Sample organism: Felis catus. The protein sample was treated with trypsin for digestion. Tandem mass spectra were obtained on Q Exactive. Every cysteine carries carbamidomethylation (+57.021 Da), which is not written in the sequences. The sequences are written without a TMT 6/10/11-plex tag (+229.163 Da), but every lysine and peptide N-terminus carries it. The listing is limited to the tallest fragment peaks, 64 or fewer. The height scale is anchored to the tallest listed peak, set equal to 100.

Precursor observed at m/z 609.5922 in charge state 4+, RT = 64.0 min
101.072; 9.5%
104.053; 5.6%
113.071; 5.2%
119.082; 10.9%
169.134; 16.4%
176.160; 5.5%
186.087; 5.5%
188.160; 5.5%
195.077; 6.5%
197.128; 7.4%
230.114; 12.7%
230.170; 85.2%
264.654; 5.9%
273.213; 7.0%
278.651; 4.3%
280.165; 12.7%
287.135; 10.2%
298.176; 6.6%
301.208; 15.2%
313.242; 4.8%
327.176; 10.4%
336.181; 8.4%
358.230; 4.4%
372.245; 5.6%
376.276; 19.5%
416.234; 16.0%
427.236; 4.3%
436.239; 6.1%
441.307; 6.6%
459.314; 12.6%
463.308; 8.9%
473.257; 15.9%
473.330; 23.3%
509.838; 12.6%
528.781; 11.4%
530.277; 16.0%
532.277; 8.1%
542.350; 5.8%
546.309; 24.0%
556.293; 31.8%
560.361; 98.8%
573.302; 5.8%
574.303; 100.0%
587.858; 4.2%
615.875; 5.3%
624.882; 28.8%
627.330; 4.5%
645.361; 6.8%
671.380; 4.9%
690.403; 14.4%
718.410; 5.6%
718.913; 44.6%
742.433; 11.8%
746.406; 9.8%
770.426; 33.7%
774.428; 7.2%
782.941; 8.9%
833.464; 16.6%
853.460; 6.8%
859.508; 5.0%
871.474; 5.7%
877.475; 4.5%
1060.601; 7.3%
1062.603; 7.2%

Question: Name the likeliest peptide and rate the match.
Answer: ADGTPVTQGMETTKPSK (prob. 99%)

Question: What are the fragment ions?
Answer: 376.28 -> y(1); 463.31 -> y(2); 560.36 -> y(3); 459.31 -> y(4)++; 509.84 -> y(5)++; 624.88 -> y(7)++; 690.40 -> y(8)++; 718.91 -> y(9)++; 782.94 -> y(10)++; 833.46 -> y(11)++; 301.21 -> b(1); 416.23 -> b(2); 473.26 -> b(3); 574.30 -> b(4); 770.43 -> b(6); 871.47 -> b(7); 542.35 -> y(3)-H2O; 615.88 -> y(7)-H2O++; 774.43 -> y(10)-NH3++; 556.29 -> b(4)-H2O; 853.46 -> b(7)-H2O; 273.21 -> a(1); 546.31 -> a(4); 742.43 -> a(6); 169.13 -> int(PV-CO); 186.09 -> int(QG); 197.13 -> int(PV); 230.11 -> int(TQ); 280.17 -> int(TPV-H2O); 287.14 -> int(TQG); 298.18 -> int(TPV); 101.07 -> imm Q; 104.05 -> imm M; 230.17 -> cleaved tag

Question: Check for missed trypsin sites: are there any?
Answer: None.